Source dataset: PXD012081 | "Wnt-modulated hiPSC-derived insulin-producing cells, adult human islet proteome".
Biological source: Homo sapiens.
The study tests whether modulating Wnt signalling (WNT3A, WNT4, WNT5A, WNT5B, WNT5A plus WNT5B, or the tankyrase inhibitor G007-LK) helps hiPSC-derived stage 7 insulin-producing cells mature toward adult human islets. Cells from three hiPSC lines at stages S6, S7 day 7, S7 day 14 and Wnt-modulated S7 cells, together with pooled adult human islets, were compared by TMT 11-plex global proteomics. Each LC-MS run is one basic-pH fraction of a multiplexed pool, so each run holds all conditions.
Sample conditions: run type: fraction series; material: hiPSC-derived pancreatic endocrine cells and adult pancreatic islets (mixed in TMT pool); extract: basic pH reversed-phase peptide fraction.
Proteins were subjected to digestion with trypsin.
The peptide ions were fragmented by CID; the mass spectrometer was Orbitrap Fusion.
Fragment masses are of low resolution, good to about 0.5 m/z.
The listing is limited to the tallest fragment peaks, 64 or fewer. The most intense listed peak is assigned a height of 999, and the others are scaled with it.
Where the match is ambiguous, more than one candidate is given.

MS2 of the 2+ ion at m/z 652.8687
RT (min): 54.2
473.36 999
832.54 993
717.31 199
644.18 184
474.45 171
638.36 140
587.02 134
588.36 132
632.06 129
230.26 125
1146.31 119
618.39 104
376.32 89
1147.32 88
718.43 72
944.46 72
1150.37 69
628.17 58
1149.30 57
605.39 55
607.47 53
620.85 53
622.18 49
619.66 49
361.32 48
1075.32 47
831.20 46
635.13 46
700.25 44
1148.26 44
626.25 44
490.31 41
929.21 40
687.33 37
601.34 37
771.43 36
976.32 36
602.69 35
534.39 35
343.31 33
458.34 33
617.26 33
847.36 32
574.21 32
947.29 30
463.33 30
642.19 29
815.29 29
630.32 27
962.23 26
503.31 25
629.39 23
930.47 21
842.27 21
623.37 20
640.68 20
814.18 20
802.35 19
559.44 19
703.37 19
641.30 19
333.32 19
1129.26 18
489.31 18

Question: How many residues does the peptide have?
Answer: The peptide is 7 residues long.

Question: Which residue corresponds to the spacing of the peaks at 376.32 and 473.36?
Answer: With a residue mass of 97.05, proline (P) matches the gap of 97.04.

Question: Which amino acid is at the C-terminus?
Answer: Lysine [K].

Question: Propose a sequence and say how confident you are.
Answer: (+229.16)-LC(+57.02)VDDPK(+229.16)
Conf.: 99%
Next best: none found

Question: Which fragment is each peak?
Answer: 343.31 [b1]; 376.32 [y1]; 473.36 [y2]; 474.45 [y2+i]; 503.31 [b2]; 588.36 [y3]; 644.18 [p-H2O^2]; 703.37 [y4]; 717.31 [b4]; 718.43 [b4+i]; 832.54 [b5]; 944.46 [y6-H2O]

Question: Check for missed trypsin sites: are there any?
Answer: Count: 0.

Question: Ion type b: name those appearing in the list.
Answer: b1, b2, b4 and b5.

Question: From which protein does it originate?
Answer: Plexin-A1 (PLXNA1, Q9UIW2), residues 285 to 291.

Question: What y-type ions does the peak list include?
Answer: y1, y2, y3 and y4.